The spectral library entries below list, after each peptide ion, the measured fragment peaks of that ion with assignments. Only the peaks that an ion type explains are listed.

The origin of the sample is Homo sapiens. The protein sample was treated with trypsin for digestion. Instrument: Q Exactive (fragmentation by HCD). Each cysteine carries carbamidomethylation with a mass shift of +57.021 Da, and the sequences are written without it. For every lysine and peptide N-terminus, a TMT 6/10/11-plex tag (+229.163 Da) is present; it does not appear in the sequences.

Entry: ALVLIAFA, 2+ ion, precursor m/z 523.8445
120.081/644 (imm F)
219.113/34 (y2-H2O)
230.170/40 (whole tag)
237.123/139 (y2)
273.212/26 (a1)
301.207/134 (b1)
386.297/41 (a2)
414.291/304 (b2)
485.365/71 (a3)
513.360/733 (b3)
598.449/51 (a4)
626.444/999 (b4)
711.534/38 (a5)
739.528/271 (b5)
810.566/79 (b6)
ID confidence: secure

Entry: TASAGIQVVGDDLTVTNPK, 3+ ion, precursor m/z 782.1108
173.129/47 (internal-TV-CO)
201.124/57 (internal-TV)
230.170/415 (whole tag)
288.083/49 (internal-GDD)
331.219/36 (b1)
376.276/385 (y1)
387.151/87 (internal-VGDD)
402.255/42 (b2)
473.329/999 (y2)
489.288/57 (b3)
560.325/88 (b4)
587.372/157 (y3)
616.345/36 (y9^2)
617.346/597 (b5)
688.420/280 (y4)
702.438/73 (a6)
730.431/321 (b6)
787.487/92 (y5)
830.498/36 (a7)
858.489/518 (b7)
888.536/111 (y6)
929.566/34 (a8)
957.559/258 (b8)
1056.628/100 (b9)
1343.699/61 (b12)
ID confidence: secure

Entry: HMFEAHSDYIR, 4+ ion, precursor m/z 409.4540
120.081/620 (imm F)
136.076/230 (imm Y)
158.092/98 (y1-NH3)
175.119/496 (y1)
181.108/62 (internal-AH-CO)
184.118/144 (b1^2)
209.104/77 (internal-AH)
225.098/48 (internal-HS)
230.170/999 (whole tag)
249.123/79 (internal-FE-CO)
271.176/61 (y2-NH3)
277.119/103 (internal-FE)
288.203/78 (y2)
323.173/57 (b3^2)
339.234/217 (a1)
367.229/686 (b1)
386.689/101 (y6-H2O^2)
387.694/111 (b4^2)
395.696/107 (y6^2)
451.266/335 (y3)
486.732/45 (y8-H2O^2)
498.270/254 (b2)
566.294/165 (y4)
645.339/60 (b3)
653.325/351 (y5)
774.383/96 (b4)
790.385/99 (y6)
861.422/77 (y7)
ID confidence: secure

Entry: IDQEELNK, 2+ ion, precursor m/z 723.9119
230.170/999 (whole tag)
244.092/30 (internal-DQ)
315.259/187 (a1)
343.254/242 (b1)
376.275/226 (y1)
458.281/488 (b2)
473.290/17 (y2-NH3)
490.319/155 (y2)
558.346/27 (a3)
586.340/176 (b3)
603.402/119 (y3)
687.386/84 (a4)
714.904/54 (p-H2O^2)
715.382/244 (b4)
732.444/95 (y4)
816.427/16 (a5)
844.424/198 (b5)
861.489/61 (y5)
929.515/17 (a6)
957.513/102 (b6)
972.520/48 (y6-NH3)
989.544/121 (y6)
1043.556/16 (a7)
1071.552/83 (b7)
1087.547/35 (y7-NH3)
1104.573/149 (y7)
ID confidence: secure

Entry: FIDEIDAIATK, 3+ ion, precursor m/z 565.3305
120.081/92 (imm F)
229.118/205 (internal-ID)
230.170/573 (whole tag)
349.244/61 (a1)
376.275/551 (y1)
377.238/210 (b1)
477.323/652 (y2)
490.323/175 (b2)
530.349/166 (y3-H2O)
548.361/980 (y3)
605.349/632 (b3)
661.445/71 (y4)
706.398/169 (a4)
734.392/999 (b4)
847.483/53 (b5)
962.503/863 (b6)
1033.540/306 (b7)
ID confidence: secure

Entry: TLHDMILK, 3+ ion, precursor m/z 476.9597
230.170/312 (whole tag)
253.093/56 (internal-HD)
291.184/334 (b3^2)
331.217/192 (b1)
348.697/999 (b4^2)
376.276/707 (y1)
414.218/60 (b5^2)
416.308/99 (a2)
444.302/474 (b2)
489.360/723 (y2)
553.367/19 (a3)
602.444/101 (y3)
696.388/126 (b4)
733.486/55 (y4)
848.509/42 (y5)
ID confidence: secure